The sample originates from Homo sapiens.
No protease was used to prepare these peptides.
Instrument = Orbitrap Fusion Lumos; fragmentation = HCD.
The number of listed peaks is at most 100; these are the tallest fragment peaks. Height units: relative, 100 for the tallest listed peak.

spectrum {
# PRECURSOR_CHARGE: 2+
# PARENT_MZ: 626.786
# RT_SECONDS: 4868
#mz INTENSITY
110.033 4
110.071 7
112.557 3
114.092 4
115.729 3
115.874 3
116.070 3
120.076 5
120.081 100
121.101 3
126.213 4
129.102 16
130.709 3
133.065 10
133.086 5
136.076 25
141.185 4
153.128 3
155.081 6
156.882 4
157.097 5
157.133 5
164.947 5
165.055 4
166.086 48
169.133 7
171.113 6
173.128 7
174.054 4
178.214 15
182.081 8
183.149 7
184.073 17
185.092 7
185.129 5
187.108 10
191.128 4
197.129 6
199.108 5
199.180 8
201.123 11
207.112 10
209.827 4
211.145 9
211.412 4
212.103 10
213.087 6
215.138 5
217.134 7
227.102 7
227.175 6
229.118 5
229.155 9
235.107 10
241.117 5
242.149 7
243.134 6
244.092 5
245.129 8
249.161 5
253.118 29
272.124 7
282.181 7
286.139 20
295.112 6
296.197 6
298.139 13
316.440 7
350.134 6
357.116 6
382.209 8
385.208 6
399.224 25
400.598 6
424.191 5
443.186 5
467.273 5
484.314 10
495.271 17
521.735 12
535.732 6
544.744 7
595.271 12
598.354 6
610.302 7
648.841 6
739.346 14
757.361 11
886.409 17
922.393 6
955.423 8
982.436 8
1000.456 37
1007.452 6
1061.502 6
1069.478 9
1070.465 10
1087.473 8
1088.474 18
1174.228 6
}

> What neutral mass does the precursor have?
1251.557 Da; that is (m/z − 1.00728) times 2.

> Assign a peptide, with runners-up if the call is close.
FPLHFDENSF
Confidence in the match: 99%

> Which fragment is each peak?
166.086  y1
253.118  y2
245.129  b2
495.271  b4
757.361  b6
886.409  b7
1000.456  b8
235.107  y2-H2O
350.134  y3-NH3
1088.474  y9-NH3
982.436  b8-H2O
1069.478  b9-H2O
1070.465  b9-NH3
535.732  b9-NH3++
217.134  a2
467.273  a4
610.302  int. PLHFD
110.071  immonium H
120.081  immonium F

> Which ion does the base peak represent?
It is immonium F at m/z 120.081: the immonium ion of phenylalanine.

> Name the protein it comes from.
ERO1-like protein alpha (ERO1A, Q96HE7), residues 354 to 363.

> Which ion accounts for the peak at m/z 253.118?
m/z 253.118: y2, the last 2 residues (SF), charge 1+.

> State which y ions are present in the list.
y1 and y2.